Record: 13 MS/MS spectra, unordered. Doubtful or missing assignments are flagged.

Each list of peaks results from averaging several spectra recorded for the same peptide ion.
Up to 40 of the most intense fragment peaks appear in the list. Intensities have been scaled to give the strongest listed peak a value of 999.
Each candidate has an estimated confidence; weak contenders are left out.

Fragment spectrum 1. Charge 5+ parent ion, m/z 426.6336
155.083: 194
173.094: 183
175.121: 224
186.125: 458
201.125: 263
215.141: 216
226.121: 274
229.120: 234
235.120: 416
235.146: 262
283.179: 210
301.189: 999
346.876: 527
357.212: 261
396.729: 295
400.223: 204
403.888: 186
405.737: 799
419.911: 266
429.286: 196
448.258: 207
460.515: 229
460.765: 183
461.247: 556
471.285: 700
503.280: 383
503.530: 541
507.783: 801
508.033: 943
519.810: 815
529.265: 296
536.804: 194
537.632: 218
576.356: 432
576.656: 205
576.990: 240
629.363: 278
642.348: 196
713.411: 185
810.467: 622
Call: TGDKVELEGKYVPHFKPGK [0.90]
Calculated monoisotopic mass: 2128.1317 Da
Species: Escherichia coli
Interpreted peaks:
- 301.189: y3
- 405.737: y7++
- 810.467: y7
- 186.125: y2-H2O
- 576.356: y5
- 629.363: y11++
- 419.911: y11+++
- 357.212: y6++
- 576.990: y15+++ M+1
- 283.179: y3-H2O
- 448.258: internal-GKYV
- 576.656: y15+++
- 400.223: internal-GDKV
- 429.286: y4
- 536.804: y9++
- 713.411: y6

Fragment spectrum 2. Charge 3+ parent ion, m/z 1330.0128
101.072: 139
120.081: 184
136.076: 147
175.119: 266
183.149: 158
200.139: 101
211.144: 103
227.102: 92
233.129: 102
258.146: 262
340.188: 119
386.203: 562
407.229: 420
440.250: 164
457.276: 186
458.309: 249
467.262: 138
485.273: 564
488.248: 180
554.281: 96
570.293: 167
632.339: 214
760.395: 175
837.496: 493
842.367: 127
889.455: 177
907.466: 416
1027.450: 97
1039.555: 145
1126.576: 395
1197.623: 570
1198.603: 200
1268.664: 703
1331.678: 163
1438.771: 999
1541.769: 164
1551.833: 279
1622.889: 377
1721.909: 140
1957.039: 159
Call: TGVQVFQFPEGVTWGDGQVAYVAIGIAASSDEHLGLLR [0.90]
Calculated monoisotopic mass: 3987.0167 Da
Species: Escherichia coli
Interpreted peaks:
- 1438.771: y14
- 1268.664: y12
- 1197.623: y11
- 485.273: b5
- 386.203: b4
- 837.496: y7
- 907.466: b8
- 1126.576: y10
- 1622.889: y16
- 1551.833: y15
- 175.119: y1
- 258.146: b3
- 458.309: y4
- 632.339: b6
- 457.276: a5
- 120.081: Imm-F
- 889.455: b8-H2O
- 760.395: b7
- 136.076: Imm-Y
- 1039.555: y9
- 101.072: Imm-Q
- 467.262: b5-H2O
- 227.102: internal-PE

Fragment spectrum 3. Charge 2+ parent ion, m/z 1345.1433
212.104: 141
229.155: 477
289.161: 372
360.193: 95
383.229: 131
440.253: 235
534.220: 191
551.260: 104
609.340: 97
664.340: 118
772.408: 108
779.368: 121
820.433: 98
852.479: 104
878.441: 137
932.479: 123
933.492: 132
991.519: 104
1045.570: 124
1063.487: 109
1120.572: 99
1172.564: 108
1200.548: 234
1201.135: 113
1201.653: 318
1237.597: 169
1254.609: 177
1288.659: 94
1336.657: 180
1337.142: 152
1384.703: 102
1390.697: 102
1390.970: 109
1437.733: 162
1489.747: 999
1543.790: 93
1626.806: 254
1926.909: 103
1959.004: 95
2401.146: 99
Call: TDIQSAFNWHPSGEWLGFVLDNR [0.90]
Calculated monoisotopic mass: 2688.2721 Da
Species: Escherichia coli
Interpreted peaks:
- 1489.747: y13
- 289.161: y2
- 1626.806: y14
- 1200.548: b10
- 1063.487: b9
- 1172.564: a10
- 2401.146: b21
- 820.433: y7

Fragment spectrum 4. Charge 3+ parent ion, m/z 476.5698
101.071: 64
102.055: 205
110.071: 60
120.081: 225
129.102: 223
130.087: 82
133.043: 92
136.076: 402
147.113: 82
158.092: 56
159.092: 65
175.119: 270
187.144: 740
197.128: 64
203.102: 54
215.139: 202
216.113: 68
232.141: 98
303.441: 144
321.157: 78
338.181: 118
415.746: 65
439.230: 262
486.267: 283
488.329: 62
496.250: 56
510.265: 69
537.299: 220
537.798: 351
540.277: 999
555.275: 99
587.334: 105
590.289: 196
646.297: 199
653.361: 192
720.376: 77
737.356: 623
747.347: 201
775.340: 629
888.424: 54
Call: SRLEC[+57.0215]EITTYR [0.99]
Calculated monoisotopic mass: 1426.6875 Da
Interpreted peaks:
- 540.277: y4
- 187.144: internal-IT-CO
- 775.340: b6
- 136.076: Imm-Y
- 486.267: b4
- 175.119: y1
- 439.230: y3
- 102.055: Imm-E
- 215.139: internal-IT
- 747.347: a6
- 646.297: b5
- 653.361: y5
- 338.181: y2
- 133.043: Imm-C(cam)
- 321.157: y2-NH3
- 197.128: internal-IT-H2O
- 158.092: y1-NH3
- 888.424: b7
- 203.102: internal-TT

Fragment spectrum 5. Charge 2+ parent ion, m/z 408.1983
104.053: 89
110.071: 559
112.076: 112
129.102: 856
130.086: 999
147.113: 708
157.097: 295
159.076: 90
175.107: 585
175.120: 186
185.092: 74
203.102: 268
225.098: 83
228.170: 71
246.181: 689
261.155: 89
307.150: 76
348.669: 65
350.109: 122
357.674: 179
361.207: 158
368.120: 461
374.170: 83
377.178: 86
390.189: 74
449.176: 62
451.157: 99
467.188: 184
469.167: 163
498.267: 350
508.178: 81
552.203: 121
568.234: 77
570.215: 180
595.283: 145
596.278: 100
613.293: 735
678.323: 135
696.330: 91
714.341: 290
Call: TTN[+0.9840]HDVK [0.99]
Calculated monoisotopic mass: 814.3821 Da
Species: Escherichia coli
Interpreted peaks:
- 130.086: y1-NH3
- 129.102: y1-H2O
- 613.293: y5
- 147.113: y1
- 246.181: y2
- 175.107: a2
- 110.071: Imm-H
- 368.120: internal-N[+0.9840]HD
- 498.267: y4
- 714.341: y6
- 203.102: b2
- 467.188: internal-N[+0.9840]HDV
- 570.215: b5
- 357.674: y6++
- 469.167: internal-TN[+0.9840]HD
- 361.207: y3
- 595.283: y5-H2O
- 552.203: b5-H2O
- 596.278: y5-H2O M+1
- 696.330: y6-H2O
- 307.150: y5++
- 185.092: b2-H2O
- 228.170: y2-H2O
- 348.669: y6-H2O++

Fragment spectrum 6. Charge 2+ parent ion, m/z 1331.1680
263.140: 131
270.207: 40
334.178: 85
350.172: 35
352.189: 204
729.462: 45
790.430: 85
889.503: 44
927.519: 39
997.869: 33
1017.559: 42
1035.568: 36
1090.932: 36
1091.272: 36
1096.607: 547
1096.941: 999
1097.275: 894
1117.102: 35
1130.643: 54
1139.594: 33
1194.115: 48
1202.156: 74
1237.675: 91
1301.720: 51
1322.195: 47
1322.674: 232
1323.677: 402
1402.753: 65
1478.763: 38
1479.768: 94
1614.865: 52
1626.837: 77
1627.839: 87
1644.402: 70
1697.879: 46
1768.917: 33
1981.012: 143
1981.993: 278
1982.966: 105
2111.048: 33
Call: SVSPGMSTDALN[+0.9840]QEILQVSSQLLDK [0.60] or anything else [0.40]
Interpreted peaks:
- 1322.674: precursor-NH3++
- 790.430: y7
- 1130.643: y10
- 1322.195: precursor-H2O++
- 889.503: y8
- 1017.559: y9

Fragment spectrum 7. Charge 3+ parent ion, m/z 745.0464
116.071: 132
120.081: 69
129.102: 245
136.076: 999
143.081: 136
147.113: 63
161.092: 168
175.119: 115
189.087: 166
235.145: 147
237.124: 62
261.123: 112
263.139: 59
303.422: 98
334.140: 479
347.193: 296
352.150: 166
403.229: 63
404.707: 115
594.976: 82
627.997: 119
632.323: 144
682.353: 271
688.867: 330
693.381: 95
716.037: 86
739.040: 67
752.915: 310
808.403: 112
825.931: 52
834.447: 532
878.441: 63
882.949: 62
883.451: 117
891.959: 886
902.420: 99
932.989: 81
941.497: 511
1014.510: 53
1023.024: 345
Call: STYVDYKINLLDDNRFTR [0.99]
Calculated monoisotopic mass: 2232.1175 Da
Interpreted peaks:
- 136.076: Imm-Y
- 891.959: y14++
- 834.447: y13++
- 941.497: y15++
- 334.140: b3-H2O
- 1023.024: y16++
- 688.867: y11++
- 752.915: y12++
- 347.193: y5++
- 682.353: y16+++
- 161.092: a2
- 189.087: b2
- 352.150: b3
- 235.145: internal-YV-CO
- 632.323: y10++
- 627.997: y15+++
- 883.451: y14-NH3++
- 175.119: y1
- 404.707: y6++
- 808.403: y6
- 693.381: y5
- 716.037: y17+++
- 932.989: y15-NH3++
- 120.081: Imm-F
- 739.040: precursor-H2O+++
- 882.949: y14-H2O++
- 263.139: internal-YV
- 1014.510: y16-NH3++
- 825.931: y13-NH3++

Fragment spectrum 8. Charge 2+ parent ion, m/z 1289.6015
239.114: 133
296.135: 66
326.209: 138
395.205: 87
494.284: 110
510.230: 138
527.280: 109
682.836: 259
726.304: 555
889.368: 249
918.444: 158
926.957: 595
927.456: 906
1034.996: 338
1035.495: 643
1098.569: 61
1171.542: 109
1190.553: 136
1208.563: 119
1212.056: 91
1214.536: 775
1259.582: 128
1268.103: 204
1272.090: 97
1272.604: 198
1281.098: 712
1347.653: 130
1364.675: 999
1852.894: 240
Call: THGVDTDYPLDHEFITGGEYRR [0.90]
Calculated monoisotopic mass: 2577.1884 Da
Species: Escherichia coli
Interpreted peaks:
- 1364.675: y11
- 927.456: y15++ M+1
- 1214.536: b11
- 1281.098: precursor-NH3++
- 1035.495: y17++ M+1
- 926.957: y15++
- 726.304: b7
- 1034.996: y17++
- 682.836: y11++
- 889.368: b8
- 1852.894: y15
- 918.444: y15-NH3++
- 510.230: b5
- 239.114: b2
- 1347.653: y11-NH3
- 494.284: y3
- 395.205: b4
- 296.135: b3
- 1098.569: y9

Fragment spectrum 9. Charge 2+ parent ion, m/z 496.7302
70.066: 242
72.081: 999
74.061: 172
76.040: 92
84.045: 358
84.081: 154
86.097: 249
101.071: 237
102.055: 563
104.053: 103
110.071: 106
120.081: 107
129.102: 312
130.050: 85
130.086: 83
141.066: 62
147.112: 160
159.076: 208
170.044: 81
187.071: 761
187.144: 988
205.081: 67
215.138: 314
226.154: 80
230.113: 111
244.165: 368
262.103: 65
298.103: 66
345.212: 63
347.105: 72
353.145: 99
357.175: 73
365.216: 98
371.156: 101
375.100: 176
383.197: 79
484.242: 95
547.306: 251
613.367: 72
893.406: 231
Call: TIESATQGEG [0.90]
Calculated monoisotopic mass: 991.4458 Da
Species: Escherichia coli
Interpreted peaks:
- 187.144: a2
- 187.071: y2-H2O
- 102.055: Imm-E
- 84.045: Imm-E-H2O
- 215.138: b2
- 86.097: Imm-L/I
- 101.071: Imm-Q
- 74.061: a1
- 484.242: b5-H2O
- 76.040: y1
- 205.081: y2
- 262.103: y3

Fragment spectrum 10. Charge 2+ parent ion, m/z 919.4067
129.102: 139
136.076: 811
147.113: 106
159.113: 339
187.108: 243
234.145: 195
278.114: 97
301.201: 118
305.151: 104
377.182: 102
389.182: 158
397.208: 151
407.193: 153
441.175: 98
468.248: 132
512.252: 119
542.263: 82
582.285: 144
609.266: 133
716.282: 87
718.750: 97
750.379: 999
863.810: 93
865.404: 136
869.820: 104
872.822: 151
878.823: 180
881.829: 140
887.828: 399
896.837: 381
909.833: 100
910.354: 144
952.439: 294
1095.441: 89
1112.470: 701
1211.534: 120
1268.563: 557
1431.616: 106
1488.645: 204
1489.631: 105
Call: SVYGYGVC[+57.0215]SDPANAYSK [0.99]
Calculated monoisotopic mass: 1836.7989 Da
Species: Escherichia coli
Interpreted peaks:
- 750.379: y7
- 136.076: Imm-Y
- 1112.470: y10
- 1268.563: y12
- 159.113: a2
- 952.439: y9
- 187.108: b2
- 1488.645: y14
- 234.145: y2
- 389.182: b4-H2O
- 407.193: b4
- 397.208: y3
- 582.285: y5
- 129.102: y1-H2O
- 865.404: y8
- 609.266: b6-H2O
- 468.248: y4
- 1211.534: y11
- 147.113: y1
- 1431.616: y13
- 1489.631: y14 M+1
- 377.182: internal-GYGV
- 441.175: internal-YGYG
- 278.114: internal-GYG
- 1095.441: y10-NH3

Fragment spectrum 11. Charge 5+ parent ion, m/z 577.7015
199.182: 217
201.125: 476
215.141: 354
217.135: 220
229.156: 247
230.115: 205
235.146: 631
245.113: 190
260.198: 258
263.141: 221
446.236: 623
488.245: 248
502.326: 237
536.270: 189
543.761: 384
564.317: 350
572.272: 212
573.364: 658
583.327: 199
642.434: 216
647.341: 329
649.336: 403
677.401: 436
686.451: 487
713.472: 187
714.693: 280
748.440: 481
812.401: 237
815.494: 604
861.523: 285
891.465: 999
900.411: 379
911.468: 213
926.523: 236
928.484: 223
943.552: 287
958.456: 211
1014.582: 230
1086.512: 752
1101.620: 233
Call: SVNDVKADEQILDIGDASAQELAEILK [0.90]
Calculated monoisotopic mass: 2883.4713 Da
Species: Escherichia coli
Interpreted peaks:
- 1086.512: b10
- 573.364: y5
- 815.494: y7
- 686.451: y6
- 543.761: b10++
- 943.552: y8
- 260.198: y2
- 502.326: y4
- 926.523: y8-NH3
- 1101.620: y10
- 1014.582: y9
- 958.456: b9
- 230.115: internal-ASA

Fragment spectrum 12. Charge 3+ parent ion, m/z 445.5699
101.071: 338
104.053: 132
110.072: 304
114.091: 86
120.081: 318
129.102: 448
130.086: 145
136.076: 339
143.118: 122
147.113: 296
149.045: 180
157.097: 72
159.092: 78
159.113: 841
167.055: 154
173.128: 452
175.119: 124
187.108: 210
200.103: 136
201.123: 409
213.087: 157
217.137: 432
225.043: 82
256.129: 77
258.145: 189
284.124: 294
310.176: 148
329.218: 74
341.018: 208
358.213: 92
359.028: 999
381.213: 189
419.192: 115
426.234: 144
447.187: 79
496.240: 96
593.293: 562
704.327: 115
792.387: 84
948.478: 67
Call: SVSLGVAQPDAYK [0.99]
Calculated monoisotopic mass: 1333.6878 Da
Species: Escherichia coli
Interpreted peaks:
- 159.113: a2
- 593.293: y5
- 129.102: y1-H2O
- 136.076: Imm-Y
- 101.071: Imm-Q
- 147.113: y1
- 284.124: internal-PDA
- 187.108: b2
- 258.145: internal-SLG
- 381.213: y3
- 310.176: y2
- 130.086: y1-NH3
- 426.234: b5-H2O
- 704.327: y6-NH3
- 496.240: y4
- 792.387: y7
- 447.187: internal-PDAY
- 256.129: b3-H2O
- 948.478: y9

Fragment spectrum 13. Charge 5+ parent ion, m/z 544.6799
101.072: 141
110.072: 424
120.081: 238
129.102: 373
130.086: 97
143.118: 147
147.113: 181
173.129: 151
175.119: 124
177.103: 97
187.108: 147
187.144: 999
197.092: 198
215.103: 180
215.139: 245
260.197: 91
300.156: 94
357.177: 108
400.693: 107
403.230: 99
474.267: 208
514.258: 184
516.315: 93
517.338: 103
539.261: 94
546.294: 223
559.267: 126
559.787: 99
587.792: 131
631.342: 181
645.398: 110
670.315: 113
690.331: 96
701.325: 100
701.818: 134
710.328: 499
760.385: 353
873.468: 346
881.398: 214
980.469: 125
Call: TGGTVISEEIGMELEKATLEDLGQAK [0.60] or anything else [0.40]
Interpreted peaks:
- 129.102: y1-H2O
- 760.385: y7
- 873.468: y8
- 147.113: y1
- 631.342: y6
- 101.072: Imm-Q
- 403.230: y4
- 130.086: y1-NH3
- 300.156: internal-EIG
- 516.315: y5

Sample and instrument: The biological material was derived from Escherichia coli. The experiment used HCD for fragmentation.